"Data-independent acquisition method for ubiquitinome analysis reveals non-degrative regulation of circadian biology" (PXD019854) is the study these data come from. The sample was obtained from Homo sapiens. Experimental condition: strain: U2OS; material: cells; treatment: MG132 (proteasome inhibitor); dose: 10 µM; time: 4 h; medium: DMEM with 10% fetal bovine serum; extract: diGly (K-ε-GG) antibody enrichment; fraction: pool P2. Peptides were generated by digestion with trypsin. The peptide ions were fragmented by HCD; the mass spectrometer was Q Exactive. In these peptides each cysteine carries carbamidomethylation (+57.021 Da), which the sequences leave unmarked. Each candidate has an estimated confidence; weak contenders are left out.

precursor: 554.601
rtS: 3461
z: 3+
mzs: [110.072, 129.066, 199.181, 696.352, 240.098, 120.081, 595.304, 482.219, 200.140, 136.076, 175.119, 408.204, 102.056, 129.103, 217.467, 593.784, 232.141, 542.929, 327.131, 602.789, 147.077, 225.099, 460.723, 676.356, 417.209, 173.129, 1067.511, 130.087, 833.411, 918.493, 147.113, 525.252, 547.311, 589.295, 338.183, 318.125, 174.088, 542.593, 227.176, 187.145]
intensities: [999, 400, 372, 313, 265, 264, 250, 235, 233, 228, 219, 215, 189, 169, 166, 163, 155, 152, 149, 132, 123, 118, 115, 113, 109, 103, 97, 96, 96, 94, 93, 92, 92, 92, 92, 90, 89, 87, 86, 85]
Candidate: EQSLHSFHTLFCR, almost certain, 99%
Calculated mass: 1660.7780 Da; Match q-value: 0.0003; Neutral mass: 1660.781 Da; Residues whose order the peaks leave open: E1-L4, H5-F7, F11-C12
Annotated peaks: 102.056 = a1; 110.072 = H immonium; 120.081 = F immonium; 175.119 = y1; 225.099 = internal-HS; 240.098 = b2-H2O; 318.125 = y2-NH3; 327.131 = b3-H2O; 338.183 = internal-SLH; 408.204 = y6-H2O++; 417.209 = y6++; 482.219 = y3; 593.784 = y9-H2O++; 595.304 = y4; 602.789 = y9++; 696.352 = y5; 833.411 = y6